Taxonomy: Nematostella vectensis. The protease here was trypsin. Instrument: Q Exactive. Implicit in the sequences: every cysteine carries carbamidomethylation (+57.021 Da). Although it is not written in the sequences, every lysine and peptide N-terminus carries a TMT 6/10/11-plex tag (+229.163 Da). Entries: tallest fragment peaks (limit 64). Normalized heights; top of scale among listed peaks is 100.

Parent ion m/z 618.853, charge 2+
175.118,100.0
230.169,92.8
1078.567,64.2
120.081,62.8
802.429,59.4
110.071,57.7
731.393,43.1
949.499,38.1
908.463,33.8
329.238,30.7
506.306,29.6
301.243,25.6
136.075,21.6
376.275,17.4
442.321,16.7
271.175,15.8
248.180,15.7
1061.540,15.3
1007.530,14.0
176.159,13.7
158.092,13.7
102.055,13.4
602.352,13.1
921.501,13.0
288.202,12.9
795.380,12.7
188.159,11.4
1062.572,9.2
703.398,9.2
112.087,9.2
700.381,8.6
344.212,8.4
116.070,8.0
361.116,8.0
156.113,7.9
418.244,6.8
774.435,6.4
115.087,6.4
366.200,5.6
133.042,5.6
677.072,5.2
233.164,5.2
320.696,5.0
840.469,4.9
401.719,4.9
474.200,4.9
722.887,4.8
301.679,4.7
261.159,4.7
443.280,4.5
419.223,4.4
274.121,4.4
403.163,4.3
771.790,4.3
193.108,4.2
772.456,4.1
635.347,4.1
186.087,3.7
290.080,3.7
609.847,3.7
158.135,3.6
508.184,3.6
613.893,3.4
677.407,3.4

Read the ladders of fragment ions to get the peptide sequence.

Precursor m/z = 618.853, charge = 2+, neutral mass = 1235.691 Da.

y series, reading in from the C-terminus, initial value water plus a proton (19.018):
y1 175.118: +156.100 = R
y2 288.202: +113.084 = L/I
y4 506.306: +218.104 = maybe A + F; order not shown
y5 635.347: +129.041 = E
y6 795.380: +160.033 = C(+57.02)
y7 908.463: +113.083 = L/I
Intact peptide (MH+) less the final y ion: 328.24 = V with the terminal +229.16

From the N-terminus, the b series, with one proton (1.007) as its origin:
b1 329.238: +328.231 = V with the terminal +229.16
b2 442.321: +113.083 = L/I
b3 602.352: +160.031 = C(+57.02)
b4 731.393: +129.041 = E
b5 802.429: +71.036 = A
b6 949.499: +147.070 = F
b7 1062.572: +113.073 = L/I
Interval from the last b ion to the full peptide (MH+ less H2O): 156.12 = R

Sequence matched: VLCEAFIR (theoretical mass 1235.690 Da). The masses do not tell L from I, so that choice is not read from the ladders.

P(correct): 0.99
Peak annotations: Imm-E 102.06, Imm-R-17 112.09, Imm-F 120.08, Imm-C(cam) 133.04, y1-17 158.09, y1 175.12, intact tag 230.17, internal FI-28 233.16, internal FI 261.16, y2-17 271.18, internal LC 274.12, y2 288.20, internal CE 290.08, a1 301.24, b1 329.24, internal CEA 361.12, internal LCE 403.16, y3-17 418.24, b2 442.32, internal LCEA 474.20, y4 506.31, internal CEAF 508.18, b3 602.35, prec-18^2 609.85, y5 635.35, a4 703.40, b4 731.39, a5 774.44, y6 795.38, b5 802.43, y7 908.46, a6 921.50, b6 949.50, b7 1062.57